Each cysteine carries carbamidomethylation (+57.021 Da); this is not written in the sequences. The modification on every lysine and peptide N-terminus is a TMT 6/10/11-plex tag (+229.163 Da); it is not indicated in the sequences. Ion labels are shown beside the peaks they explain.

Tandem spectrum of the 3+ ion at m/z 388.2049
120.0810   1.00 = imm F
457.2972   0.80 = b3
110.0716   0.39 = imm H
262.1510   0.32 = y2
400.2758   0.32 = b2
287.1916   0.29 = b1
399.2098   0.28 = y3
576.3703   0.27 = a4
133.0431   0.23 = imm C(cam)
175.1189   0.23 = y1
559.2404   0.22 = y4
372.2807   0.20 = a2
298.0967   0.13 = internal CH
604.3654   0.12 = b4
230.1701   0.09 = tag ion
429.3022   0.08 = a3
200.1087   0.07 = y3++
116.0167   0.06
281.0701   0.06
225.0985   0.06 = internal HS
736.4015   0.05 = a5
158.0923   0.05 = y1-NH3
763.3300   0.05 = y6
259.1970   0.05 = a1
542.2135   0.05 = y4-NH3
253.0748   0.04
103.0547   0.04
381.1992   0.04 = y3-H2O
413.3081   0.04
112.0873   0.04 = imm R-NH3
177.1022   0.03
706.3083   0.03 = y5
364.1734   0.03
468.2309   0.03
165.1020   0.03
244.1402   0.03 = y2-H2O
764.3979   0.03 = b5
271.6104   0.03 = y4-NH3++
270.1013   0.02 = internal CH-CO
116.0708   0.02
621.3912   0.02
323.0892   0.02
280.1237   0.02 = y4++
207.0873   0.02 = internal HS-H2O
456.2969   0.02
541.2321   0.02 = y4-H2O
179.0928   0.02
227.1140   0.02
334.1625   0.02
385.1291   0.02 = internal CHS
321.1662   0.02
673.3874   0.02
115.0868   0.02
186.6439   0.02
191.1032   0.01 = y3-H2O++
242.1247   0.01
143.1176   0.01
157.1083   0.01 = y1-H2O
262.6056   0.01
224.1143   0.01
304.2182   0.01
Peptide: GLGFCHSR (prob. 0.99)
Chemical formula: C47[13C]4H80N15[15N]O13S; Mass error: +1.1 ppm; Backbone bonds with an ion: 7 of 7; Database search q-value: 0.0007; Species: Homo sapiens; Measured neutral mass: 1161.593 Da; Stretches of unproven order: none

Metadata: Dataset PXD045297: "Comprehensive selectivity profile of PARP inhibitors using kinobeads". organism=Homo sapiens. Conditions of this sample: material: lysate mix of HEK293, K-562, HepG2 cells and placenta; method: kinobeads pull-down, TMT labelled. Enzyme: trypsin.